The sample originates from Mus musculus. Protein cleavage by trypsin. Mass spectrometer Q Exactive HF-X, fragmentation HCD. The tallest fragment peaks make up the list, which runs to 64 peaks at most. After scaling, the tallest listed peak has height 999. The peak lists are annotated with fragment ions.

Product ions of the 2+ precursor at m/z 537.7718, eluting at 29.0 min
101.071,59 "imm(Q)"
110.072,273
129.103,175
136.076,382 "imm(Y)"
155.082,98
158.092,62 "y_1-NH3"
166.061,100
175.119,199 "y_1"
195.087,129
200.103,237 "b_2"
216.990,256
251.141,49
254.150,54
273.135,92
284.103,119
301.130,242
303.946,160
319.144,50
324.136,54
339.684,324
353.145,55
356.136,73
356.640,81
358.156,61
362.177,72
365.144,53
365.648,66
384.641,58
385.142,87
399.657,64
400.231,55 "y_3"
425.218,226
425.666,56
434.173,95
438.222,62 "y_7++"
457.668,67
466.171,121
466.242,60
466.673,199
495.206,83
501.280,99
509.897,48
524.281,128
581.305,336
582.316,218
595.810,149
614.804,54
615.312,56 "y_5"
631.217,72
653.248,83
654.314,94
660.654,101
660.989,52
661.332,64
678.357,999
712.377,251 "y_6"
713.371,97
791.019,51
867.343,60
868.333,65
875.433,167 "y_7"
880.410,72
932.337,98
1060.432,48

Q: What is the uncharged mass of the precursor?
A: M = (m/z − 1.00728) × 2 = 1073.529 Da.

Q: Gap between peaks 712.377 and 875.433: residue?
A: The separation is 163.056, consistent with tyrosine (Y) at residue mass 163.063.

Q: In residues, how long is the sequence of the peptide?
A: A total of 9 residues.

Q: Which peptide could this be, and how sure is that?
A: AQYPSQPQR, 0.99

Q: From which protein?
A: Nuclear receptor subfamily 2 group F member 6 (Nr2f6, P43136), residues 328 to 336.

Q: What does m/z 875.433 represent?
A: The annotation at m/z 875.433 is y_7, which stands for the last 7 residues (YPSQPQR), charge 1+.

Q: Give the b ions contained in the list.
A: b2.